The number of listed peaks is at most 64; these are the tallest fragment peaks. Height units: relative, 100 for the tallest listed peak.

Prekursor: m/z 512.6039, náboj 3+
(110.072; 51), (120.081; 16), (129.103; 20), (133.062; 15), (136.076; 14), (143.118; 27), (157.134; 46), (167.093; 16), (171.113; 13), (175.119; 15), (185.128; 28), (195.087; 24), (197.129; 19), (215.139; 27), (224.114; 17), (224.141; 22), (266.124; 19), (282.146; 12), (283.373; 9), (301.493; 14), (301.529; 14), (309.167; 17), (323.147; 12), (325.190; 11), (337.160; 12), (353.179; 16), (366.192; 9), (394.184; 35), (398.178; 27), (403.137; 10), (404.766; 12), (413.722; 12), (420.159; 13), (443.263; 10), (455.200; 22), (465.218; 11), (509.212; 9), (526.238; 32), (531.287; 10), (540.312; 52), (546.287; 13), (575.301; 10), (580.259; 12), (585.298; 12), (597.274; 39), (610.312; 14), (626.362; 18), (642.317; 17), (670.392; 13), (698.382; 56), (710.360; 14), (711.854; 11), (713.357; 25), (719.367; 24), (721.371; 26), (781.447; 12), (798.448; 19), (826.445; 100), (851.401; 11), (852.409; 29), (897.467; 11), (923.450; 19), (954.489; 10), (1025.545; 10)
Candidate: LAERVEQIAAGHGAN
Estimated confidence: very strong
Molecular formula: C64H106N22O22; Calculated monoisotopic mass: 1534.7852 Da; Mass error: +3.0 ppm; Share of listed intensity explained: 41%; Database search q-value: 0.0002
Assignments:
ion	m/z
H immonium	110.072
y1	133.062
a2	157.134
b2	185.128
int. AGH	266.124
int. AGHG	323.147
int. AAGH	337.160
y4	398.178
b7(2+)	413.722
y5	455.200
y6-17	509.212
y6	526.238
y7	597.274
a6	670.392
b6	698.382
y8	710.360
y14(2+)	711.854
a7	798.448
b7	826.445

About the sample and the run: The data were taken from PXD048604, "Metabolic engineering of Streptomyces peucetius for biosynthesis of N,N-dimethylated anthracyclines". Taxon: Streptomyces peucetius subsp. caesius. Protein digestion was performed with trypsin. Instrument: Q Exactive HF (fragmentation by HCD).